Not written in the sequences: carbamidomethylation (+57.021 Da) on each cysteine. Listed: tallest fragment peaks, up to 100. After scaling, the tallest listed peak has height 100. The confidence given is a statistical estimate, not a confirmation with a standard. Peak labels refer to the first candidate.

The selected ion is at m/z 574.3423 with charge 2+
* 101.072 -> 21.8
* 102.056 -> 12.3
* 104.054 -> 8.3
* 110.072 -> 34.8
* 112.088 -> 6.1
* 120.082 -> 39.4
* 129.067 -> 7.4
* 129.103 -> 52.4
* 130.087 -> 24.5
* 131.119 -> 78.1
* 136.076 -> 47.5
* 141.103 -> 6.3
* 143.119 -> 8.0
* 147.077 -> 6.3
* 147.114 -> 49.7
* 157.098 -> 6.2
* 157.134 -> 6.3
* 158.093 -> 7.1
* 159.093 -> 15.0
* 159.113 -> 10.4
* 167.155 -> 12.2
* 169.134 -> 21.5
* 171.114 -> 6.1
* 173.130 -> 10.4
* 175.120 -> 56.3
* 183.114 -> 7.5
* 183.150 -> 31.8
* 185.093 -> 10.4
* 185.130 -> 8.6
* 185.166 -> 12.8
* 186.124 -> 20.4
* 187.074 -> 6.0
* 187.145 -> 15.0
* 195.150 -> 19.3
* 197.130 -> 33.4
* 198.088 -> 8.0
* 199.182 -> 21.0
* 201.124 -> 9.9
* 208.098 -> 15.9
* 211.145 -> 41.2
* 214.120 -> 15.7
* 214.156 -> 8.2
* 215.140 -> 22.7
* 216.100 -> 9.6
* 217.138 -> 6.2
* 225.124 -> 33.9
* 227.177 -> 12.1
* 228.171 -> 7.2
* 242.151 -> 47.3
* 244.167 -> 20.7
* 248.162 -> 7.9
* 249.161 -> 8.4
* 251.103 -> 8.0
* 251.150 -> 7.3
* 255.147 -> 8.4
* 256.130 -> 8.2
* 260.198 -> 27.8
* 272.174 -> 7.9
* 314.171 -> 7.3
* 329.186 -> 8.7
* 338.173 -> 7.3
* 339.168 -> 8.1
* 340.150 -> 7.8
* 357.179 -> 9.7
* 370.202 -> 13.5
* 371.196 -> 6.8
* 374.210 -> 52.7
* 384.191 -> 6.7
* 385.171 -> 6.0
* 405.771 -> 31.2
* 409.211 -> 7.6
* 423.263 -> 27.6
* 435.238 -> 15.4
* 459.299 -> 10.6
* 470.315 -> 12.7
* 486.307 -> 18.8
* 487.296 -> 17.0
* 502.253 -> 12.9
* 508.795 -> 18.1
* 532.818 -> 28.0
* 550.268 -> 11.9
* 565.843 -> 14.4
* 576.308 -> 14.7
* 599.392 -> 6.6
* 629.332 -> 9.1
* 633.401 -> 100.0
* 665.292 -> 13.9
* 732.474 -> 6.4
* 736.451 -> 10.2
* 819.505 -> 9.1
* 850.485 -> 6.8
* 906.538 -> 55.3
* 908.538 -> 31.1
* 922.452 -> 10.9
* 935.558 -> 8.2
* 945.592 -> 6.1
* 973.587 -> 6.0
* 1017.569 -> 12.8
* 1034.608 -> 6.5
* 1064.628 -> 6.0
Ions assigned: y1 +K = 147.114, y2 +I = 260.198, y3 +Y = 423.263, y5 +PL = 633.401, y6 +V = 732.474, y7 +S = 819.505, y8 +S = 906.538, y9 +Q = 1034.608, b2 +IQ = 242.151, b3 +S = 329.186, y1-H2O = 129.103, y1-NH3 = 130.087, y9-NH3 = 1017.569, y9-H2O^2+ = 508.795, b2-NH3 = 225.124, a2 = 214.156, int(SSVP) = 371.196, int(PLY) = 374.210, int(PLYI) = 487.296, immonium Q = 101.072, immonium Y = 136.076
Leading candidate: IQSSVPLYIK
Probability: 99%
Formula: C54H90N12O15; Mass error: +4.5 ppm; Intensity explained: 36%; Source protein: Uncharacterized protein (CAALFM_C200870WA, Q5AD30); Location: 142-151; Species: Candida albicans; Observed mass: 1146.670 Da; Residues the ladder does not order: P6-L7

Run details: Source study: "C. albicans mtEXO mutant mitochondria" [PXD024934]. The origin of the sample is Candida albicans. Experimental condition: material: isolated mitochondria; extract: FASP trypsin digest. The digesting enzyme was trypsin. Fragment spectra were generated by HCD and measured on LTQ Orbitrap Elite.